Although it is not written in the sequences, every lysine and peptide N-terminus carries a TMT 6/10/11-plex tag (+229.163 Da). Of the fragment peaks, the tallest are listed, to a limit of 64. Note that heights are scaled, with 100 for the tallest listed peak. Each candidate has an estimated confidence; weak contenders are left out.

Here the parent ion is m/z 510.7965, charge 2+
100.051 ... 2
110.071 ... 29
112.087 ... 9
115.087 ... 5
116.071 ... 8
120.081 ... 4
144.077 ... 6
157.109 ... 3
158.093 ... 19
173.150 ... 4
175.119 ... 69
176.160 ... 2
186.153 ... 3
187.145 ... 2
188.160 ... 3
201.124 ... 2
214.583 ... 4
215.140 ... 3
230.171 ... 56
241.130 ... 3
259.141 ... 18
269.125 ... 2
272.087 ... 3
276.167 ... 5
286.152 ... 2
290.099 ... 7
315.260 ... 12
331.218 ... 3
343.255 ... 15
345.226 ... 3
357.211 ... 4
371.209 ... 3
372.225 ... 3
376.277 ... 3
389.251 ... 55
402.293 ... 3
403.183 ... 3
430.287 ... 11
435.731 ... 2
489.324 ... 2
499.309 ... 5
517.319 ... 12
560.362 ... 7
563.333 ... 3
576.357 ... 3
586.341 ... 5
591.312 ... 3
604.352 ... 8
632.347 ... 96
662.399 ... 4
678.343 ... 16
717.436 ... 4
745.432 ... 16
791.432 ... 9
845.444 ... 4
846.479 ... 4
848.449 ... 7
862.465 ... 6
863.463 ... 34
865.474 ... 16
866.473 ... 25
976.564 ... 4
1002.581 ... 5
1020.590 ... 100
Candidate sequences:
#1 LSSDLTR (50%)
#2 ISSDLTR (50%)
Peak identities, assuming the first:
m/z 175.119: y1
m/z 276.167: y2
m/z 389.251: y3
m/z 591.312: y5
m/z 678.343: y6
m/z 343.255: b1
m/z 430.287: b2
m/z 517.319: b3
m/z 632.347: b4
m/z 745.432: b5
m/z 846.479: b6
m/z 157.109: y1-H2O
m/z 158.093: y1-NH3
m/z 259.141: y2-NH3
m/z 372.225: y3-NH3
m/z 499.309: b3-H2O
m/z 315.260: a1
m/z 402.293: a2
m/z 489.324: a3
m/z 604.352: a4
m/z 717.436: a5
m/z 1020.590: prec
m/z 187.145: int(LT-CO)
m/z 215.140: int(LT)
m/z 272.087: int(SSD-H2O)
m/z 290.099: int(SSD)
m/z 403.183: int(SSDL)
m/z 112.087: immonium R-NH3
m/z 230.171: whole tag

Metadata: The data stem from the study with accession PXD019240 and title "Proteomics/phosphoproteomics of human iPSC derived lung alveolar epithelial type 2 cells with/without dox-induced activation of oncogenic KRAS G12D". Biological source: Homo sapiens. Peptides were generated by digestion with trypsin. The instrument was Q Exactive HF-X. These are deconvoluted peaks, so an ion of higher charge, the precursor included, can appear at its 1+ m/z.